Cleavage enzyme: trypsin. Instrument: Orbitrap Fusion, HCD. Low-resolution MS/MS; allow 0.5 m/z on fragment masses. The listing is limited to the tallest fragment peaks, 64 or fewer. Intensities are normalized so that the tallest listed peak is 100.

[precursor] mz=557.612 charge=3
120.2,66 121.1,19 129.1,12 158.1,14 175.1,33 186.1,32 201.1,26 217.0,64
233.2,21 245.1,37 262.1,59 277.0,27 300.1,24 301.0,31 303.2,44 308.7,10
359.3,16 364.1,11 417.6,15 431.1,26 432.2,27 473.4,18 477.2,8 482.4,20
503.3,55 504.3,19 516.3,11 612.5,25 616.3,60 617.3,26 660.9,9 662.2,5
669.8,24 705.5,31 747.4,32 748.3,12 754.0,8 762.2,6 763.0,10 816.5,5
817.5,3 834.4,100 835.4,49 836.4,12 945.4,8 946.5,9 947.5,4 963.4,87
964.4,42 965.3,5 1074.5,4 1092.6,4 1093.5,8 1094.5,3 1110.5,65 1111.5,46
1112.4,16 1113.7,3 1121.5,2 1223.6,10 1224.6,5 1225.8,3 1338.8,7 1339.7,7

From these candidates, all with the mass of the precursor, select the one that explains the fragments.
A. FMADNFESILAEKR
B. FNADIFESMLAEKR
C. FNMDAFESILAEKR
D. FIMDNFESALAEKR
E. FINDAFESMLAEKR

B

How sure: 99%
Annotation: y7 834.4, y8 963.4, imm F 120.2, y9 1110.5, y3^2 217.0, y5 616.3, b2 262.1, y4 503.3, y7 isotope 835.4, y9 isotope 1111.5, y2 303.2, y8 isotope 964.4, y1 175.1, y6 747.4, y12^2 705.5, y3 432.2, y5 isotope 617.3, b4-NH3 431.1, y10^2 612.5, y11^2 669.8, y8^2 482.4, y4 isotope 504.3, y8-H2O^2 473.4, y7^2 417.6, y1-NH3 158.1, y6 isotope 748.3, y5^2 308.7, y10 1223.6, y11-H2O^2 660.9, y8-H2O 945.4, y9-NH3 1093.5, y11 isotope 1339.7, y11 1338.8, y13^2 762.2, y10 isotope 1224.6, y7-H2O 816.5, y9-H2O 1092.6, y9-NH3 isotope 1094.5